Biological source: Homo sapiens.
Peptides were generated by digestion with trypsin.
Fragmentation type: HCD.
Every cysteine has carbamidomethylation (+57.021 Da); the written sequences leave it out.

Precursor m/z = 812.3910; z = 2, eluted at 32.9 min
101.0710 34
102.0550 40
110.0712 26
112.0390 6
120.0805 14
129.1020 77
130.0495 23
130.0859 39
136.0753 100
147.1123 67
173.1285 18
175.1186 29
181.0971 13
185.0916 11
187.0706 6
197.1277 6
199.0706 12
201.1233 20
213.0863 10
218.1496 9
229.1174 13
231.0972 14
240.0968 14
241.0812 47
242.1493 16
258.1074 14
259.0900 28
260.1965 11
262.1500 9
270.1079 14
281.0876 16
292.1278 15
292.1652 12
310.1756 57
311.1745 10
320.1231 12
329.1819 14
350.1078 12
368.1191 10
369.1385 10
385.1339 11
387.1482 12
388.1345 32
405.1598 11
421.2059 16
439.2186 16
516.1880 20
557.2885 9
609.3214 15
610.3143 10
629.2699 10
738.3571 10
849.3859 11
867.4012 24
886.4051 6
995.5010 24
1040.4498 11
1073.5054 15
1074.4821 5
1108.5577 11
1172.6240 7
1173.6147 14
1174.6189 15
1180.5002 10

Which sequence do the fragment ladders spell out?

Precursor (2+) at m/z 812.3910: neutral mass 1622.767 Da.

The y ladder begins at 19.018 (water plus a proton) and is read from the C-terminus:
y1 147.1123: +128.0945 = K
y2 310.1756: +163.0633 = Y
y3 439.2186: +129.0430 = E
y5 609.3214: +170.1028 = perhaps A + V, or G + L/I (order unknown)
y6 738.3571: +129.0357 = E
y7 867.4012: +129.0441 = E
y8 995.5010: +128.0998 = K
From the last y ion to the intact peptide (MH+): 628.27 = a stretch that the mass alone does not identify

b series, read from the N-terminus, starting from a proton (1.007):
b1 130.0495: +129.0422 = perhaps E
b2 259.0900: +129.0405 = E
b3 388.1345: +129.0445 = E
b4 516.1880: +128.0535 = Q
b5 629.2699: +113.0819 = L/I
b7 886.4051: +257.1352 = perhaps A + W, or E + K, or R + T (order unknown)

So far the sequence reads <gap 129.0422>EEQLKEE<gap 170.1028>EYK, with masses in place of the unread parts. L is written for L/I.

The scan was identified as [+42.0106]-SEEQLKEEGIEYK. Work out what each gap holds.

129.0422 = [+42.0106]-S (calculated 129.043)
170.1028 = GI (calculated 170.106)
The whole peptide comes to 1622.768 Da, against 1622.767 measured.

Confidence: 0.99
Explained peaks: Q immonium 101.07; a1 102.06; y1-H2O 129.10; b1 130.05; y1-NH3 130.09; Y immonium 136.08; y1 147.11; internal-EG 187.07; a2 231.10; internal-EQ-H2O 240.10; b2-H2O 241.08; internal-QL 242.15; internal-EQ 258.11; b2 259.09; y2-H2O 292.17; y2 310.18; internal-EEQ-H2O 369.14; internal-EEQ 387.15; b3 388.13; y3-H2O 421.21; y3 439.22; b4 516.19; y5 609.32; y10-NH3^2+ 610.31; b5 629.27; y6 738.36; y7-H2O 849.39; y7 867.40; b7 886.41; y8 995.50